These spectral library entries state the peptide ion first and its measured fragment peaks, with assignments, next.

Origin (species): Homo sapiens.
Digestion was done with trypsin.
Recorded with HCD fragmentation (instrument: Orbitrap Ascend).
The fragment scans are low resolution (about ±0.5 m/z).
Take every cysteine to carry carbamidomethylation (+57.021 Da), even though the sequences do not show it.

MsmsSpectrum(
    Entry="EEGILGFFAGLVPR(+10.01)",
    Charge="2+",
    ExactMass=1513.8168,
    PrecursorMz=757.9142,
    moz=[136.08,136.99,143.09,183.22,185.03,187.07,227.04,228.10,231.04,241.02,282.17,298.06,299.14,316.02,381.24,383.13,401.25,411.19,429.09,496.23,514.25,524.32,551.34,581.30,596.31,622.41,638.36,721.36,737.54,769.48,823.73,834.50,916.47,967.50,973.58,1002.52,1049.24,1086.63,1087.45,1256.62],
    height=[13,6,11,6,11,6,6,6,7,17,18,12,8,15,9,21,11,10,8,6,6,9,15,6,6,16,8,9,8,34,6,6,18,10,100,6,6,67,10,10],
    ann=["","","","","y1","","","","a2","b2-H2O","y2","b3-H2O","","b3","y3","","a4","b4-H2O","b4","","a5","b5-H2O","y5","b6-H2O","","y6","","","","y7","","","y8","","y9","","","y10","y10 M+1","y12"]
)
Conf.: 0.99